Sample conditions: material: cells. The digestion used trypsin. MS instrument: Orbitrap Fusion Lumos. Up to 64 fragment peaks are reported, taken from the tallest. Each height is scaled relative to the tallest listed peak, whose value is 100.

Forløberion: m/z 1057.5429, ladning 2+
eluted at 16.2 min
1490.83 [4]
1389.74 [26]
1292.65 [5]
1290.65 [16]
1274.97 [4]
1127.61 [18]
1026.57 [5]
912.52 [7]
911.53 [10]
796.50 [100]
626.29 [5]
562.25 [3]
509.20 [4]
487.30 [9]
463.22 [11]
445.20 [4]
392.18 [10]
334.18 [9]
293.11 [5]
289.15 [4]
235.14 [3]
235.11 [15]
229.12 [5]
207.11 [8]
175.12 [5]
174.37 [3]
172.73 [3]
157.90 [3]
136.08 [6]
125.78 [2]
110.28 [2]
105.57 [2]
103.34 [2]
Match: SFVEYVVYTDDPLVAQLR (0.99)
PTMs: none
Calculated mass: 2113.0732 Da
Error: -0.9 ppm
Intensity explained: 79%
Cleavages seen: 11 of 17
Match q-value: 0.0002
Ions assigned: 796.50 [y7]; 1389.74 [y12]; 1127.61 [y10]; 235.11 [b2]; 463.22 [b4]; 911.53 [y8]; 392.18 [VEY internal]; 334.18 [b3]; 487.30 [y4]; 207.11 [a2]; 136.08 [Imm-Y]; 1026.57 [y9]; 626.29 [b5]; 229.12 [VE internal]; 175.12 [y1]; 293.11 [EY internal]; 445.20 [b4-18]